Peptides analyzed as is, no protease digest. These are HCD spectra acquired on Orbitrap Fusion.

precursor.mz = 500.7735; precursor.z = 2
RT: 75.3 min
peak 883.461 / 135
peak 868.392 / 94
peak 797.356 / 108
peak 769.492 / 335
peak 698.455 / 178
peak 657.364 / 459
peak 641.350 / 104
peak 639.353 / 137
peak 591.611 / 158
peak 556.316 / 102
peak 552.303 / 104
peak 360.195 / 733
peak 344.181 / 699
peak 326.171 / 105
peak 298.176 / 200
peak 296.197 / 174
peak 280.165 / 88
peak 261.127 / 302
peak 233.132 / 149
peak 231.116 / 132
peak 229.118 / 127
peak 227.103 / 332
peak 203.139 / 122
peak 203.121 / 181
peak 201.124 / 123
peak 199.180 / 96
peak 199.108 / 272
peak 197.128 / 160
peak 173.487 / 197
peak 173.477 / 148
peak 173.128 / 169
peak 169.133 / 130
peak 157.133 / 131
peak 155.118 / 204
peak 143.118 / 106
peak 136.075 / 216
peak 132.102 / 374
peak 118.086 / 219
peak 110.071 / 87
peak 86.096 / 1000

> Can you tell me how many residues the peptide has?
The peptide has 9 residues.

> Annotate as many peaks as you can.
L/I immonium 86.10
y1 118.09
int VT-CO 173.13
b2-CH4SO 197.13
int TP 199.11
int VT 201.12
int PE 227.10
y2-H2O 229.12
a2 233.13
b2 261.13
int PVT-H2O 280.17
b3-CH4SO 296.20
int PVT 298.18
y3-H2O 326.17
y3 344.18
b3 360.20
b5 556.32
b6-H2O 639.35
y6 641.35
b6 657.36
b8 883.46

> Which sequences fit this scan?
#1 M(ox)LVPVTPEV (99%)

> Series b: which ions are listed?
b2, b3, b5, b6 and b8.